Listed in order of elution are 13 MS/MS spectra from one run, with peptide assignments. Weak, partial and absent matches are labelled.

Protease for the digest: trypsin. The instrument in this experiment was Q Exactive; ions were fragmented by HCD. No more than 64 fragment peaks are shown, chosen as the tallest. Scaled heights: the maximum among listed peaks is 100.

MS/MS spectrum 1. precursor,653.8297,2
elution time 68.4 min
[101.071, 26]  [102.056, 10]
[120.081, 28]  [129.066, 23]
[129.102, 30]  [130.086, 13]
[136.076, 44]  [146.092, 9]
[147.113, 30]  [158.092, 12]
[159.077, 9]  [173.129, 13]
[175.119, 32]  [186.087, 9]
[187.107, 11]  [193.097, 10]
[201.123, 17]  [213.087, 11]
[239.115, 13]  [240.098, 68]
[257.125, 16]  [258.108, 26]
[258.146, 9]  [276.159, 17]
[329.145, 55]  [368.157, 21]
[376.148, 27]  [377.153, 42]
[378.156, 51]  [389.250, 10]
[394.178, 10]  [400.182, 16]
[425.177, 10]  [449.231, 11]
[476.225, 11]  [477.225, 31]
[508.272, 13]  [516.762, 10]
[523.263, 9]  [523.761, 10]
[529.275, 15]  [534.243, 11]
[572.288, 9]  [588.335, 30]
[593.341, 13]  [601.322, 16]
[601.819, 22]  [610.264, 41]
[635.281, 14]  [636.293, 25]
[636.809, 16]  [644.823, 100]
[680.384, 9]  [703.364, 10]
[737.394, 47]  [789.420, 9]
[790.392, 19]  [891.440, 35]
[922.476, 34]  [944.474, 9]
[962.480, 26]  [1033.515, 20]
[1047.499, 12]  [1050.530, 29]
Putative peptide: QQQGQGSGFITR (prob. 0.99)
Calculated mass: 1305.6426 Da | Share of listed intensity explained: 39%
Marked peaks: 175.119: y1, 389.250: y3, 593.341: y5, 737.394: y7, 922.476: y9, 1050.530: y10, 257.125: b2, 158.092: y1-NH3, 1033.515: y10-NH3, 516.762: y10-H2O^2, 239.115: b2-H2O, 240.098: b2-NH3, 368.157: b3-NH3, 425.177: b4-NH3, 610.264: b6-NH3, 101.071: a1, 644.823: p-H2O^2, 186.087: internal-QG, 120.081: immonium F

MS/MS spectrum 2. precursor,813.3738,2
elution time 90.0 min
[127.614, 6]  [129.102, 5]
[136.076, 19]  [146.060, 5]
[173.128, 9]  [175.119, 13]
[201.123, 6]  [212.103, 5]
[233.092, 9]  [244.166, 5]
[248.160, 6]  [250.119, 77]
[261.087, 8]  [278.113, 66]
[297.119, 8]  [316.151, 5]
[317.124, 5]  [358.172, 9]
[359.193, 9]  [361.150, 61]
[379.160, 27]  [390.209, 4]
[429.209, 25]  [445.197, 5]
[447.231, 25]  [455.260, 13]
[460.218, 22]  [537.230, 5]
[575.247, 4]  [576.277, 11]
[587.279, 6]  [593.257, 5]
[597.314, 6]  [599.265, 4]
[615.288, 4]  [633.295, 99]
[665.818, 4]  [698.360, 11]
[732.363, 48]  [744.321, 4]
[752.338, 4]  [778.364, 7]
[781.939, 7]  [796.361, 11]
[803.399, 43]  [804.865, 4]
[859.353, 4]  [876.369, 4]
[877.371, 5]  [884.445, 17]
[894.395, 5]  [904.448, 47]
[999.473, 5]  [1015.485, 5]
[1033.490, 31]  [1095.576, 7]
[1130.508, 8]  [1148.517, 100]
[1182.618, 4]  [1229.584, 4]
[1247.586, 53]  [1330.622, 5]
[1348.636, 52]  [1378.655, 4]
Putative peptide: NYTVDETAVGEGGSAR (prob. 0.99)
Calculated mass: 1624.7329 Da | Share of listed intensity explained: 80%
Marked peaks: 175.119: y1, 390.209: y4, 447.231: y5, 576.277: y6, 633.295: y7, 732.363: y8, 803.399: y9, 904.448: y10, 1033.490: y11, 1148.517: y12, 1247.586: y13, 1348.636: y14, 278.113: b2, 379.160: b3, 593.257: b5, 615.288: y7-H2O, 358.172: y8-NH3^2, 1015.485: y11-H2O, 1130.508: y12-H2O, 1229.584: y13-H2O, 1330.622: y14-H2O, 665.818: y14-H2O^2, 261.087: b2-NH3, 361.150: b3-H2O, 460.218: b4-H2O, 575.247: b5-H2O, 876.369: b8-H2O, 250.119: a2, 804.865: p-NH3^2, 173.128: internal-TV-CO, 201.123: internal-TV, 316.151: internal-TVD, 445.197: internal-TVDE, 136.076: immonium Y

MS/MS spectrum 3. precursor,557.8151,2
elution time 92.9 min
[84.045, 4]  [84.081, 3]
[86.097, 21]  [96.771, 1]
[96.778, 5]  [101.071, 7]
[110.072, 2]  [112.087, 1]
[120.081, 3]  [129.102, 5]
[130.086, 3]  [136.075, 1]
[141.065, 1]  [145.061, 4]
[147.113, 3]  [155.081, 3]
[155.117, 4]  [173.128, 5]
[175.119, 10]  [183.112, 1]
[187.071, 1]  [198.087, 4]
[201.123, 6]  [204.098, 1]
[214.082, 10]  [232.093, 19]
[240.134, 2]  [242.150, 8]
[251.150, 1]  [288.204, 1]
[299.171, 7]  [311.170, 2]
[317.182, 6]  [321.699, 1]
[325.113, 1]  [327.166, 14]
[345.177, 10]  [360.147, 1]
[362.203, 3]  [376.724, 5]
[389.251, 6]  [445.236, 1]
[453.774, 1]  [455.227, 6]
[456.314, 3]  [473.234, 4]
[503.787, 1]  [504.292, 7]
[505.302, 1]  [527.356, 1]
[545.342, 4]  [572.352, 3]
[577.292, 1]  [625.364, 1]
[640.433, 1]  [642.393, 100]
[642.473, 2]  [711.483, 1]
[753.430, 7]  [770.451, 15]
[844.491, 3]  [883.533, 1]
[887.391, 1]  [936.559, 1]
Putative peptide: SGSLQPGVTLR (prob. 0.99)
Calculated mass: 1113.6142 Da | Share of listed intensity explained: 78%
Marked peaks: 175.119: y1, 288.204: y2, 389.251: y3, 545.342: y5, 642.393: y6, 321.699: y6^2, 770.451: y7, 883.533: y8, 145.061: b2, 232.093: b3, 345.177: b4, 473.234: b5, 625.364: y6-NH3, 753.430: y7-NH3, 376.724: y7-H2O^2, 214.082: b3-H2O, 327.166: b4-H2O, 455.227: b5-H2O, 204.098: a3, 317.182: a4, 445.236: a5, 155.081: internal-PG, 173.128: internal-SL-CO, 183.112: internal-SL-H2O, 201.123: internal-SL, 242.150: internal-LQ, 84.045: immonium Q-NH3, 86.097: immonium L/I, 101.071: immonium Q, 112.087: immonium R-NH3

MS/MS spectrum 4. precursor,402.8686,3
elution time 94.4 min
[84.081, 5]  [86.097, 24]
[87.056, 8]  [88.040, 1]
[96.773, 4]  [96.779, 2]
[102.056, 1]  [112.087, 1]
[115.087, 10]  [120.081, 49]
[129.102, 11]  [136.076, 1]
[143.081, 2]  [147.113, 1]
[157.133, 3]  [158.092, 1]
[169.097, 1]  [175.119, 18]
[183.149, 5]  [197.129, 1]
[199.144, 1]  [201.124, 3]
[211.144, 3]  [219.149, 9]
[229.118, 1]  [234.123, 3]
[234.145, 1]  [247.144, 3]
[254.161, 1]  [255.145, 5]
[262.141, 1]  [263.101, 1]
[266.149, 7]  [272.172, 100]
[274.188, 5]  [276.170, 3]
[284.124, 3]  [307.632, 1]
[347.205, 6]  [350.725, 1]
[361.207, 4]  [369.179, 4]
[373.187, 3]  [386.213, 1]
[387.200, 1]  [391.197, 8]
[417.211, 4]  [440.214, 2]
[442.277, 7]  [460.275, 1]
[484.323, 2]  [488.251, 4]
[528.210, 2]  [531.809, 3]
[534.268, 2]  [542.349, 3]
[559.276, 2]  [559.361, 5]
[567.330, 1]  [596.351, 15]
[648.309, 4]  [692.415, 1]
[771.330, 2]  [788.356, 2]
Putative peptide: FKDPANFDPR (prob. 0.99)
Calculated mass: 1205.5829 Da | Share of listed intensity explained: 56%
Marked peaks: 175.119: y1, 272.172: y2, 387.200: y3, 534.268: y4, 648.309: y5, 276.170: b2, 391.197: b3, 488.251: b4, 158.092: y1-NH3, 254.161: y2-H2O, 255.145: y2-NH3, 373.187: b3-H2O, 169.097: internal-PA, 263.101: internal-FD, 284.124: internal-DPA, 84.081: immonium K-NH3, 87.056: immonium N, 88.040: immonium D, 112.087: immonium R-NH3, 120.081: immonium F

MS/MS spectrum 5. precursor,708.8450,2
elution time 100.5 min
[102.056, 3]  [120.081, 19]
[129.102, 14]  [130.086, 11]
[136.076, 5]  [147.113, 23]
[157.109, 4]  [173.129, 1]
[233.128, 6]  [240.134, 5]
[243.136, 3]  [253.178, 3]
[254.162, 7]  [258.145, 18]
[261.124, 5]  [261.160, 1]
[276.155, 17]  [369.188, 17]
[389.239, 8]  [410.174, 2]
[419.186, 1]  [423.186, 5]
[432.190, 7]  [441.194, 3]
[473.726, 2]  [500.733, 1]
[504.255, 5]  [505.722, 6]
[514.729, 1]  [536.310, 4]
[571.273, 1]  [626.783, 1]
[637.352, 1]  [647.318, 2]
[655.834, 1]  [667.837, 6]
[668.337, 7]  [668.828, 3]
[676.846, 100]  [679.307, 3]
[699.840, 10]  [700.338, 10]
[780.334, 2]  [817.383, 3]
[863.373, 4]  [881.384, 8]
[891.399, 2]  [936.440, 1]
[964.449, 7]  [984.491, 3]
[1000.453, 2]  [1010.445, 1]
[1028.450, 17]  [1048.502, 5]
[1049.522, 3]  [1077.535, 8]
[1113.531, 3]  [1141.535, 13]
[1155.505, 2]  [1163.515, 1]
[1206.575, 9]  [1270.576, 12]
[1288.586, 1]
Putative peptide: RPDYMTTYLEK (prob. 0.99)
Calculated mass: 1415.6755 Da | Share of listed intensity explained: 46%
Marked peaks: 147.113: y1, 276.155: y2, 389.239: y3, 1048.502: y8, 254.162: b2, 369.188: b3, 1028.450: b8, 514.729: b8^2, 1141.535: b9, 571.273: b9^2, 1270.576: b10, 129.102: y1-H2O, 130.086: y1-NH3, 258.145: y2-H2O, 1010.445: b8-H2O, 505.722: b8-H2O^2, 626.783: b10-H2O^2, 1000.453: a8, 1113.531: a9, 699.840: p-H2O^2, 700.338: p-NH3^2, 243.136: internal-LE, 102.056: immonium E, 136.076: immonium Y, 1049.522: y8 M+1

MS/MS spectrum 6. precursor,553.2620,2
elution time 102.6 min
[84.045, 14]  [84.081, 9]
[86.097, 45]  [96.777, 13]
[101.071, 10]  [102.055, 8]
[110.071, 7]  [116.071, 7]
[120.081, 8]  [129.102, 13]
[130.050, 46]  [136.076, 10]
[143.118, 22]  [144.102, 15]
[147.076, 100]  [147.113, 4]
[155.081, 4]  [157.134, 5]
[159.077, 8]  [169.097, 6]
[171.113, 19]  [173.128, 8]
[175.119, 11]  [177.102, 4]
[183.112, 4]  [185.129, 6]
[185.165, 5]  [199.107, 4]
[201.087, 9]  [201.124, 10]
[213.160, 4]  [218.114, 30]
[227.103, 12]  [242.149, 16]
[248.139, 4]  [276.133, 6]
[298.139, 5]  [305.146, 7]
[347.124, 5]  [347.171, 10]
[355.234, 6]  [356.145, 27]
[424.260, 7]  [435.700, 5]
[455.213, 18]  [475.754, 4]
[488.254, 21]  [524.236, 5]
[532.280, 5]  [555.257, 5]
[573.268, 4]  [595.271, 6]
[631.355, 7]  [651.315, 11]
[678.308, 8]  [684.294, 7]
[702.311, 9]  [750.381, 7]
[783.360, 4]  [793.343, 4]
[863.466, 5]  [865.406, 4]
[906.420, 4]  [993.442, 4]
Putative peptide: QFAPEEVSAQ (prob. 0.99)
Calculated mass: 1104.5088 Da | Share of listed intensity explained: 46%
Marked peaks: 147.076: y1, 218.114: y2, 305.146: y3, 276.133: b2, 347.171: b3, 573.268: b5, 702.311: b6, 130.050: y1-NH3, 201.087: y2-NH3, 555.257: b5-H2O, 684.294: b6-H2O, 783.360: b7-H2O, 101.071: a1, 248.139: a2, 298.139: internal-APE, 356.145: internal-PEE, 455.213: internal-PEEV, 84.045: immonium E-H2O, 102.055: immonium E, 120.081: immonium F

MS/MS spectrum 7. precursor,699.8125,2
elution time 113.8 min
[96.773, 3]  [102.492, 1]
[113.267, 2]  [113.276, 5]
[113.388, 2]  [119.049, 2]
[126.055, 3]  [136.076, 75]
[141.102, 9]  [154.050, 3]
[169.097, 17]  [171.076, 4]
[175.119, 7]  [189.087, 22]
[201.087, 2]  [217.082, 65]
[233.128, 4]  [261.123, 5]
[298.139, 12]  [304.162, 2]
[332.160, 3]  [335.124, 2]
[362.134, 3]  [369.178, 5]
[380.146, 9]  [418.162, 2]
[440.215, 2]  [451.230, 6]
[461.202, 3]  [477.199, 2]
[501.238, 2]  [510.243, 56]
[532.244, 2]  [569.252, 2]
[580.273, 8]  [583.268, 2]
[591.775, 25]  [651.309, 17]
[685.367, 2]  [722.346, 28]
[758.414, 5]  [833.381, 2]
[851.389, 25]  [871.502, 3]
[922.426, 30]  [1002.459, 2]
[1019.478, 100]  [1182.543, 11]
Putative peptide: SQ[Deamidated]YPAEAAEFER (prob. 0.98)
Calculated mass: 1397.6099 Da | Share of listed intensity explained: 93%
Marked peaks: 175.119: y1, 304.162: y2, 451.230: y3, 580.273: y4, 651.309: y5, 722.346: y6, 851.389: y7, 922.426: y8, 1019.478: y9, 510.243: y9^2, 1182.543: y10, 591.775: y10^2, 217.082: b2, 380.146: b3, 477.199: b4, 833.381: y7-H2O, 1002.459: y9-NH3, 501.238: y9-H2O^2, 362.134: b3-H2O, 189.087: a2, 141.102: internal-PA-CO, 169.097: internal-PA, 201.087: internal-AE, 233.128: internal-YP-CO, 261.123: internal-YP, 298.139: internal-PAE, 332.160: internal-YPA, 369.178: internal-PAEA, 440.215: internal-PAEAA, 461.202: internal-Q[Deamidated]YPA, 569.252: internal-PAEAAE, 136.076: immonium Y

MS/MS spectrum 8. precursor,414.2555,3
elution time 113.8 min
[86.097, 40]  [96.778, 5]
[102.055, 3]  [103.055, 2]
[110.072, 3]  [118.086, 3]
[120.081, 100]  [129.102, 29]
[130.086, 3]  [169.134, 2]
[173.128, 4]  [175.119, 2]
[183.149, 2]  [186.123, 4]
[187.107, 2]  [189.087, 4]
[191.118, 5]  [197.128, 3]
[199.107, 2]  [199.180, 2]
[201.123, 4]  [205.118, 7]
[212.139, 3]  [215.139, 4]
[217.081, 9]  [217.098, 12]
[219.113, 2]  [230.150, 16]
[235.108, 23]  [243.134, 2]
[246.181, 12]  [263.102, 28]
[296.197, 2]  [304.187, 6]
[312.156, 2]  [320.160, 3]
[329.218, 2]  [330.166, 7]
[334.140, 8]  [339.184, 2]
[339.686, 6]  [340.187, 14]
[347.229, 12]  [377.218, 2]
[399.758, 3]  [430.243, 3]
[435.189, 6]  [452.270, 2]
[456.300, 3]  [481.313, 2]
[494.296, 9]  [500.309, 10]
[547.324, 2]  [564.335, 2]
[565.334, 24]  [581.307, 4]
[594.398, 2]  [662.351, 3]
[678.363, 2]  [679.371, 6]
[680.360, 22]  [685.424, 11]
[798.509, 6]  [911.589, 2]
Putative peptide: unassigned

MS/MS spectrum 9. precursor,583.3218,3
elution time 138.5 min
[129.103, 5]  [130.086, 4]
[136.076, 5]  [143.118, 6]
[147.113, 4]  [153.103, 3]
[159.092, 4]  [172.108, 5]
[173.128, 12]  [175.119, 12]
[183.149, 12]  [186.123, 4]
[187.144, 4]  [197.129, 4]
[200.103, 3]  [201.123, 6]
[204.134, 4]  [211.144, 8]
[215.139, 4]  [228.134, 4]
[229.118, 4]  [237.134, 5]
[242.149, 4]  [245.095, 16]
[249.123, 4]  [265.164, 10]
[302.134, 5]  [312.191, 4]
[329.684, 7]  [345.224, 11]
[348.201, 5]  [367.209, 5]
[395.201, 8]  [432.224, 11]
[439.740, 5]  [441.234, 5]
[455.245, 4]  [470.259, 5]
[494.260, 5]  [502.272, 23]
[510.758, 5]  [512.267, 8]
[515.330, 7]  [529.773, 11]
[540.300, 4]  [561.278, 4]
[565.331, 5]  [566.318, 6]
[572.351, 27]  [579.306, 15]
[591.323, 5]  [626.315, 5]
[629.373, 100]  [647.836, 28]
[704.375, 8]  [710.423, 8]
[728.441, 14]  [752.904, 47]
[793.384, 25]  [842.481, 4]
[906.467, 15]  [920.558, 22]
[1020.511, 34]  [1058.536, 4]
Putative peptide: AGLPIHVWVDETRPR via the M+2 peak (prob. 0.99)
Calculated mass: 1744.9373 Da | Share of listed intensity explained: 26%
Marked peaks: 175.119: y1, 265.164: y4^2, 329.684: y5^2, 1058.536: y8, 529.773: y8^2, 579.306: y9^2, 647.836: y10^2, 704.375: y11^2, 752.904: y12^2, 502.272: y12^3, 242.149: b3, 348.201: internal-PIH, 159.092: immonium W

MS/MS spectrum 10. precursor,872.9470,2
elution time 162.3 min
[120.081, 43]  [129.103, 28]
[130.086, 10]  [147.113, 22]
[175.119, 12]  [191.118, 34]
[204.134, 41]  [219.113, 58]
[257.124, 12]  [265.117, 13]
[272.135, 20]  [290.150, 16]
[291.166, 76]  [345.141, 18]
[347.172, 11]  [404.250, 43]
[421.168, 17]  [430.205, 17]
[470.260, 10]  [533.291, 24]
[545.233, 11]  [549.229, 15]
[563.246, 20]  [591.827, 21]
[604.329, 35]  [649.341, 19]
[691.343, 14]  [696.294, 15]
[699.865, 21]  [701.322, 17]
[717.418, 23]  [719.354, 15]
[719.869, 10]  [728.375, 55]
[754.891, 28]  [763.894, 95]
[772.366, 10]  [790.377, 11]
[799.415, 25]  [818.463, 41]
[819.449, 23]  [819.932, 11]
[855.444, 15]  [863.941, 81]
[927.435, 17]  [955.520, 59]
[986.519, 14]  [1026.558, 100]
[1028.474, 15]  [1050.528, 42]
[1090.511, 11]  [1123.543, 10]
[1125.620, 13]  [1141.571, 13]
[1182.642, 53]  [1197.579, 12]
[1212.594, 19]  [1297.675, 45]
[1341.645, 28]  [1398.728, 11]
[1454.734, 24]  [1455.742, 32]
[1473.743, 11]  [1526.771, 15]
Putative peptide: FAAGTN[Deamidated]GIAHTLADLSGK (prob. 0.99)
Calculated mass: 1743.8792 Da | Share of listed intensity explained: 61%
Marked peaks: 147.113: y1, 204.134: y2, 291.166: y3, 404.250: y4, 1125.620: y11, 1182.642: y12, 591.827: y12^2, 1297.675: y13, 649.341: y13^2, 1398.728: y14, 699.865: y14^2, 1455.742: y15, 728.375: y15^2, 1526.771: y16, 763.894: y16^2, 799.415: y17^2, 219.113: b2, 290.150: b3, 347.172: b4, 563.246: b6, 1341.645: b14, 1454.734: b15, 129.103: y1-H2O, 130.086: y1-NH3, 719.869: y15-NH3^2, 754.891: y16-H2O^2, 430.205: b5-H2O, 545.233: b6-H2O, 719.354: b15-NH3^2, 191.118: a2, 863.941: p-H2O^2, 345.141: internal-AGTN[Deamidated], 120.081: immonium F

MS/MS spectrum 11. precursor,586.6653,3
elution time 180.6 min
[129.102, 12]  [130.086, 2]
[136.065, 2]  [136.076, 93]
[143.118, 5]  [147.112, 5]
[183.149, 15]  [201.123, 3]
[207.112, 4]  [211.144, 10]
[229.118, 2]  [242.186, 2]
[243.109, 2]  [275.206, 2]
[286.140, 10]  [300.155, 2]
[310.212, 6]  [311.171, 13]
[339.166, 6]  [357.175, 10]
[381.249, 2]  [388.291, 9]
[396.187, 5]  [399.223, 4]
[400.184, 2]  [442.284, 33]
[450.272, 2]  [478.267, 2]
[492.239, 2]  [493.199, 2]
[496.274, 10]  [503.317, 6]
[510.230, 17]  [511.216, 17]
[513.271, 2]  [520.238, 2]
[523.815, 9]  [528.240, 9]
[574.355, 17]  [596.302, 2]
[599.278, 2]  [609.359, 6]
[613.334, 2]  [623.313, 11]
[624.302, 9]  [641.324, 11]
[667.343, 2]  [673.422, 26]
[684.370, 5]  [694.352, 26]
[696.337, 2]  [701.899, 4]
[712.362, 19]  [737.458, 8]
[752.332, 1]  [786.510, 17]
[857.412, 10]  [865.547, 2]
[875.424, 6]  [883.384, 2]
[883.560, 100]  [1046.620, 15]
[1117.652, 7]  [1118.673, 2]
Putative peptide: unassigned

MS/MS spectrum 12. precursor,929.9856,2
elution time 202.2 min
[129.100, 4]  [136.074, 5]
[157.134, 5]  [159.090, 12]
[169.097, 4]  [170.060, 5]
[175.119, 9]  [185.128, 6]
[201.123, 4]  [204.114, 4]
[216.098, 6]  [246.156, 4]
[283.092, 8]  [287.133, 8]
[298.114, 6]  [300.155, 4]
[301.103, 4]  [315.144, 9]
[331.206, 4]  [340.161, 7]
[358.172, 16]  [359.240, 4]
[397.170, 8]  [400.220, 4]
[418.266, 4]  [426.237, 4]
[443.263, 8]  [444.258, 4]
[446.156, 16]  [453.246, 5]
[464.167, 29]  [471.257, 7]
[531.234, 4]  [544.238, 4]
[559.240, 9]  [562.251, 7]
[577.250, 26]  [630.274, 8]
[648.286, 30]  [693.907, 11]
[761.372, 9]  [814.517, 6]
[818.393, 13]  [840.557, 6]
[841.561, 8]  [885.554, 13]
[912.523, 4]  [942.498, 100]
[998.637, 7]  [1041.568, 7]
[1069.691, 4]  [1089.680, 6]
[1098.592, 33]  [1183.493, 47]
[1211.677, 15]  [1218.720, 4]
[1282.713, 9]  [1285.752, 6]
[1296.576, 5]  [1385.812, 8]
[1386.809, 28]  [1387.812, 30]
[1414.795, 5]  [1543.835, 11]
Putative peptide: WQEETDALATQLLLAR via the M+1 peak (prob. 0.90)
Calculated mass: 1856.9632 Da | Share of listed intensity explained: 12%
Marked peaks: 175.119: y1, 246.156: y2, 359.240: y3, 814.517: y7, 885.554: y8, 998.637: y9, 1285.752: y12, 1414.795: y13, 1543.835: y14, 315.144: b2, 159.090: immonium W

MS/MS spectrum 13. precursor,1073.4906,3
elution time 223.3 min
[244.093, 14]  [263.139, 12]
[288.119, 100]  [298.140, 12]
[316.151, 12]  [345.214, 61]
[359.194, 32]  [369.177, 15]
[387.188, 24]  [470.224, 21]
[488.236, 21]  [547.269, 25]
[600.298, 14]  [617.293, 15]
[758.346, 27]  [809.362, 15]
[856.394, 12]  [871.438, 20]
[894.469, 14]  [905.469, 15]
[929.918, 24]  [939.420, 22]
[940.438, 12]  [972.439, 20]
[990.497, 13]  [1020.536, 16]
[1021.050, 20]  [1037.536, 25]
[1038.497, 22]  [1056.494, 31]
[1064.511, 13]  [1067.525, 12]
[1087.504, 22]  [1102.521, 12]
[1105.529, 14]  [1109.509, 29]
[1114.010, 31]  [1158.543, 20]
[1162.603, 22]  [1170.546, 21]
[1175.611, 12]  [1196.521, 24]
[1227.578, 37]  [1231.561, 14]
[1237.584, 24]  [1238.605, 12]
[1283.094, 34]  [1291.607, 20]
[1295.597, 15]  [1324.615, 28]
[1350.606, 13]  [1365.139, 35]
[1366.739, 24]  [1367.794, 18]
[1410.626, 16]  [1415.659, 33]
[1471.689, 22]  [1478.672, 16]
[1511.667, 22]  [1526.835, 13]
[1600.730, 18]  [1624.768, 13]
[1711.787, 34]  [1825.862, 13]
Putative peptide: TADVTFQNLDSAEISLTDVSHYFDSDPTK via the M+2 peak (prob. 0.90)
Calculated mass: 3215.4782 Da | Share of listed intensity explained: 60%
Marked peaks: 345.214: y3, 547.269: y5, 809.362: y7, 972.439: y8, 1109.509: y9, 1196.521: y10, 1295.597: y11, 1410.626: y12, 1511.667: y13, 1624.768: y14, 1711.787: y15, 856.394: y15^2, 1056.494: y19^2, 1114.010: y20^2, 1170.546: y21^2, 1227.578: y22^2, 1291.607: y23^2, 1365.139: y24^2, 1415.659: y25^2, 288.119: b3, 387.188: b4, 488.236: b5, 990.497: b9, 1105.529: b10, 1283.094: y23-NH3^2, 369.177: b4-H2O, 470.224: b5-H2O, 617.293: b6-H2O, 1087.504: b10-H2O, 359.194: a4, 298.140: internal-DVT-H2O, 316.151: internal-DVT